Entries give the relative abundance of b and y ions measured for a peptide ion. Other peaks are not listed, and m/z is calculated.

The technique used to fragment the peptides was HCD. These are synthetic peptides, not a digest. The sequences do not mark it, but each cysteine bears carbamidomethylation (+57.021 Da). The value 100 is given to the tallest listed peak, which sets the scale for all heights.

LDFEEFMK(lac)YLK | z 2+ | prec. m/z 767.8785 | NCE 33
pk 147.113 70 y1
pk 229.118 100 b2
pk 260.197 21 y2
pk 423.260 24 y3
pk 623.376 23 y4
pk 754.417 29 y5
pk 901.485 49 y6
pk 1030.528 59 y7
pk 1306.639 37 y9

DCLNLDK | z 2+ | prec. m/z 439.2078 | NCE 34
pk 147.113 61 y1
pk 245.137 2 y4^2
pk 262.140 100 y2
pk 276.065 55 b2
pk 375.224 52 y3
pk 381.694 4 y6^2
pk 389.149 5 b3
pk 489.267 72 y4
pk 503.192 3 b4
pk 602.351 83 y5
pk 762.381 7 y6

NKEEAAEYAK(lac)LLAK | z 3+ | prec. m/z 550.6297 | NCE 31
pk 147.113 84 y1
pk 218.150 86 y2
pk 286.637 8 b5^2
pk 322.721 15 y5^2
pk 331.234 41 y3
pk 358.239 20 y6^2
pk 372.188 16 b3
pk 439.771 10 y7^2
pk 444.318 67 y4
pk 468.209 10 b8^2
pk 501.230 33 b4
pk 503.727 7 b9^2
pk 572.267 76 b5
pk 575.329 1 y10^2
pk 603.786 2 b10^2
pk 643.305 66 b6
pk 644.434 100 y5
pk 660.328 4 b11^2
pk 704.372 3 y12^2
pk 715.471 93 y6
pk 716.870 3 b12^2
pk 772.347 78 b7
pk 878.535 75 y7
pk 935.411 11 b8
pk 1006.448 4 b9
pk 1007.577 18 y8
pk 1206.564 4 b10

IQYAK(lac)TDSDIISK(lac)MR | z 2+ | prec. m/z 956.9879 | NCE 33
pk 175.119 14 y1
pk 242.150 63 b2
pk 306.159 8 y2
pk 405.213 21 b3
pk 476.250 5 b4
pk 506.276 8 y3
pk 593.308 27 y4
pk 676.366 3 b5
pk 706.392 17 y5
pk 719.366 1 y11^2
pk 777.414 2 b6
pk 819.476 24 y6
pk 892.441 2 b7
pk 934.503 10 y7
pk 1021.535 34 y8
pk 1094.500 2 b9
pk 1136.562 40 y9
pk 1237.609 100 y10
pk 1437.725 46 y11
pk 1508.762 41 y12
pk 1671.826 37 y13

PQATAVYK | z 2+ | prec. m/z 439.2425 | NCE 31
pk 147.113 100 y1
pk 226.119 52 b2
pk 291.168 1 y5^2
pk 297.156 15 b3
pk 310.176 41 y2
pk 390.716 3 y7^2
pk 398.203 4 b4
pk 409.245 8 y3
pk 469.241 17 b5
pk 480.282 2 y4
pk 568.309 15 b6
pk 581.329 9 y5
pk 652.366 64 y6
pk 731.372 2 b7
pk 780.425 36 y7

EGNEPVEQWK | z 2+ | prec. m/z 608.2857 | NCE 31
pk 147.113 88 y1
pk 187.071 19 b2
pk 301.114 26 b3
pk 333.192 27 y2
pk 393.711 10 y6^2
pk 430.157 10 b4
pk 458.232 10 y7^2
pk 461.251 22 y3
pk 515.254 2 y8^2
pk 590.293 53 y4
pk 689.362 14 y5
pk 755.321 20 b7
pk 786.414 100 y6
pk 883.379 4 b8
pk 915.457 3 y7

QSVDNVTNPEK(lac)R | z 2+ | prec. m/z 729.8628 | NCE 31
pk 175.119 48 y1
pk 216.098 16 b2
pk 315.166 14 b3
pk 375.235 18 y2
pk 408.714 1 y6^2
pk 430.193 4 b4
pk 504.278 2 y3
pk 544.236 5 b5
pk 601.330 81 y4
pk 642.807 2 b11^2
pk 643.305 1 b6
pk 715.373 28 y5
pk 816.421 100 y6
pk 858.395 1 b8
pk 915.489 16 y7
pk 1029.532 24 y8
pk 1144.559 24 y9
pk 1243.628 16 y10
pk 1284.607 1 b11
pk 1330.660 6 y11

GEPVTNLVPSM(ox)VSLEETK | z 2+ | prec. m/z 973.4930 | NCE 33
pk 147.113 5 y1
pk 187.071 3 b2
pk 248.160 5 y2
pk 284.124 11 b3
pk 377.203 2 y3
pk 383.193 5 b4
pk 484.240 4 b5
pk 506.246 9 y4
pk 568.779 3 y10^2
pk 619.330 7 y5
pk 706.362 13 y6
pk 711.367 7 b7
pk 805.430 7 y7
pk 810.436 6 b8
pk 952.466 4 y8
pk 1039.498 4 y9
pk 1136.550 100 y10
pk 1235.619 21 y11
pk 1348.703 6 y12
pk 1462.746 7 y13
pk 1563.793 7 y14

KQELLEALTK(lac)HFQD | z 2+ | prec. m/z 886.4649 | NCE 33
pk 257.161 51 b2
pk 262.103 13 y2
pk 386.203 26 b3
pk 409.172 22 y3
pk 499.287 39 b4
pk 546.231 100 y4
pk 612.372 40 b5
pk 682.383 37 b11^2
pk 741.414 31 b6
pk 746.347 46 y5
pk 755.917 16 b12^2
pk 758.388 9 y12^2
pk 812.451 16 b7
pk 819.946 25 b13^2
pk 847.394 60 y6
pk 925.535 37 b8
pk 960.479 29 y7
pk 1026.583 25 b9
pk 1031.516 74 y8
pk 1160.558 62 y9
pk 1226.699 45 b10
pk 1273.642 65 y10
pk 1363.758 21 b11
pk 1386.726 36 y11
pk 1515.769 47 y12

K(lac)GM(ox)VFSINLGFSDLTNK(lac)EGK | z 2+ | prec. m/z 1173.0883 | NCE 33
pk 258.145 55 b2
pk 405.180 100 b3
pk 504.249 17 b4
pk 533.293 24 y4
pk 647.336 23 y5
pk 748.384 35 y6
pk 976.495 17 y8
pk 1063.527 20 y9
pk 1267.616 32 y11
pk 1494.743 34 y13

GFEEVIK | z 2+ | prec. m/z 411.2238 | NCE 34
pk 147.113 85 y1
pk 205.097 38 b2
pk 260.197 100 y2
pk 334.140 3 b3
pk 359.265 30 y3
pk 463.182 4 b4
pk 488.308 39 y4
pk 617.350 97 y5

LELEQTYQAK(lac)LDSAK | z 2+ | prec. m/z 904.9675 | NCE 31
pk 147.113 12 y1
pk 218.150 6 y2
pk 243.134 100 b2
pk 305.182 14 y3
pk 356.218 20 b3
pk 420.209 20 y4
pk 466.756 1 y8^2
pk 485.261 3 b4
pk 533.293 15 y5
pk 598.812 2 y10^2
pk 613.319 3 b5
pk 662.841 2 y11^2
pk 714.367 3 b6
pk 733.409 17 y6
pk 804.446 30 y7
pk 848.425 1 y14^2
pk 877.430 1 b7
pk 932.505 18 y8
pk 1076.526 2 b9
pk 1095.568 36 y9
pk 1196.616 30 y10
pk 1324.674 12 y11
pk 1453.717 11 y12
pk 1566.801 2 y13

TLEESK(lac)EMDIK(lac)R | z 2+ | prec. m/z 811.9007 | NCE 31
pk 175.119 90 y1
pk 215.139 100 b2
pk 344.182 21 b3
pk 375.235 38 y2
pk 432.218 1 y6^2
pk 473.224 11 b4
pk 488.319 60 y3
pk 603.346 43 y4
pk 734.387 54 y5
pk 760.372 13 b6
pk 863.429 76 y6
pk 889.415 4 b7
pk 1063.545 54 y7
pk 1150.577 63 y8
pk 1279.620 28 y9
pk 1408.662 40 y10
pk 1448.682 3 b11